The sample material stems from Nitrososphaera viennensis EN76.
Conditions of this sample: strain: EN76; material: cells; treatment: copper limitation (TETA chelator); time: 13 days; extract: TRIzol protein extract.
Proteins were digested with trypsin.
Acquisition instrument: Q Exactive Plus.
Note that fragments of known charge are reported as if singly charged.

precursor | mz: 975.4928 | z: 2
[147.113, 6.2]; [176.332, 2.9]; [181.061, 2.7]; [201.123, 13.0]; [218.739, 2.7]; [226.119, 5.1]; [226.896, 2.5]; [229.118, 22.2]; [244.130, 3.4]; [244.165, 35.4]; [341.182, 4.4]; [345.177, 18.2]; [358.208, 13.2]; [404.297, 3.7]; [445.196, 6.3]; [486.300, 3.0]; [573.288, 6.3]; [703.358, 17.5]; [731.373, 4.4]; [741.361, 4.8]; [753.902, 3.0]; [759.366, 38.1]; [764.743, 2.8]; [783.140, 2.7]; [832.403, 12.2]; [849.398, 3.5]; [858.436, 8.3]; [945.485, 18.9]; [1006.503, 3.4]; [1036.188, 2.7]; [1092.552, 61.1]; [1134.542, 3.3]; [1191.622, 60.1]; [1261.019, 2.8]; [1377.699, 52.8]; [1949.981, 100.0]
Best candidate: VETDKWVFIEGC[Carbamidomethyl]KNPK
Certainty: 99%
Runners-up: none close
Chemical formula: C88H136N22O26S
Precursor error: -0.3 ppm
Intensity explained: 92%
Backbone bonds with an ion: 12 of 15
Protein match: Archaeal thermosome (ths5, A0A060HJE7)
Location: 360-375
Neutral mass: 1948.971 Da
Fragment ions: y1+ at 147.113, a2+ at 201.123, b2+ at 229.118, int DK at 244.130, y2+ at 244.165, y3-NH3+ at 341.182, int TDK at 345.177, y3+ at 358.208, b4+ at 445.196, y4+ at 486.300, b5+ at 573.288, y6+ at 703.358, a6+ at 731.373, b6-H2O+ at 741.361, b6+ at 759.366, y7+ at 832.403, b7+ at 858.436, y8+ at 945.485, y9+ at 1092.552, y10+ at 1191.622, y11+ at 1377.699, p+ at 1949.981